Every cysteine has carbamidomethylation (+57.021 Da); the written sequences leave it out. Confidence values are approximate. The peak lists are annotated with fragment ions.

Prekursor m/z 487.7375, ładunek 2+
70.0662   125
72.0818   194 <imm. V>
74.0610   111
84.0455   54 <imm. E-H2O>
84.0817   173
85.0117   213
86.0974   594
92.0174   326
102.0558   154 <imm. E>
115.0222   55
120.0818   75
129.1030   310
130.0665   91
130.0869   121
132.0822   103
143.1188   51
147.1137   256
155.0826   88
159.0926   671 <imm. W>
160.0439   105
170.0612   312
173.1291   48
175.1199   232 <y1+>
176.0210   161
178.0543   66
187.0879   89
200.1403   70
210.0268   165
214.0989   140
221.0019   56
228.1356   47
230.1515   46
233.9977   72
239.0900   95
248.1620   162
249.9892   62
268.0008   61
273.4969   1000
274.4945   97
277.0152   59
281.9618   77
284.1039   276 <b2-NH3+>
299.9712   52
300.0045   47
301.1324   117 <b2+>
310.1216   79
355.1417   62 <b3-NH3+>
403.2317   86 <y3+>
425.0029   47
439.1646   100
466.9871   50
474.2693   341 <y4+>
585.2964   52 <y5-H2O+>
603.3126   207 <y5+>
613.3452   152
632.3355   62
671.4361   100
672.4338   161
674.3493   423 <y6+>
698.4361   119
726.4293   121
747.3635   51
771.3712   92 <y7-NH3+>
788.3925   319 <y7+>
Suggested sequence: WNAEAVER
Assignment confidence: 99%
Formula: C42H63N13O14
Monoisotopic mass: 973.4617 Da
Explained intensity: 32%
Cleavages seen: 6 of 7
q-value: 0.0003

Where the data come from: The digest was prepared with trypsin. Recorded on Q Exactive.